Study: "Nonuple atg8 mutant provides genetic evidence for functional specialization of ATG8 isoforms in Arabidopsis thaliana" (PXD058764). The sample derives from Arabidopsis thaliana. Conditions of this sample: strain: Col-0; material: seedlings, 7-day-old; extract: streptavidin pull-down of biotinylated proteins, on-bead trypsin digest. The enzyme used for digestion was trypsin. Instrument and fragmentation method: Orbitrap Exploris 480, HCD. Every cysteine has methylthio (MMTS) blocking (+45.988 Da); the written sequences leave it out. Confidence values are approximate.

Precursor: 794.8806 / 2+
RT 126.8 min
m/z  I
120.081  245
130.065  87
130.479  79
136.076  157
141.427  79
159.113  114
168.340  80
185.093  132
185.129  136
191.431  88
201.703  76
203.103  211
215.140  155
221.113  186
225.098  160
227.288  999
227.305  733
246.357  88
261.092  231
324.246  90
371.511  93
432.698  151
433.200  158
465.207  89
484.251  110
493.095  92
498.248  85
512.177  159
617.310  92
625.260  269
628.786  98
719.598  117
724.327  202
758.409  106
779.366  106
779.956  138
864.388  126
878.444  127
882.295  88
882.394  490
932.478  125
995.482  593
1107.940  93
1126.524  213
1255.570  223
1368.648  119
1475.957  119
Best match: SHDGDIVSAIMELTT
Match probability: 0.99
Modified residues: none; Molecular formula: C66H109N17O26S; Precursor mass error: +1.0 ppm; Observed mass: 1587.747 Da
Ions assigned:
m/z 203.103: y_2-18
m/z 221.113: y_2
m/z 225.098: b_2
m/z 432.698: b_9-18^2+
m/z 433.200: b_9-18^2+ isotope
m/z 498.248: b_10^2+
m/z 512.177: b_5
m/z 625.260: b_6
m/z 724.327: b_7
m/z 864.388: b_9-18
m/z 882.394: b_9
m/z 995.482: b_10
m/z 1126.524: b_11
m/z 1255.570: b_12
m/z 1368.648: b_13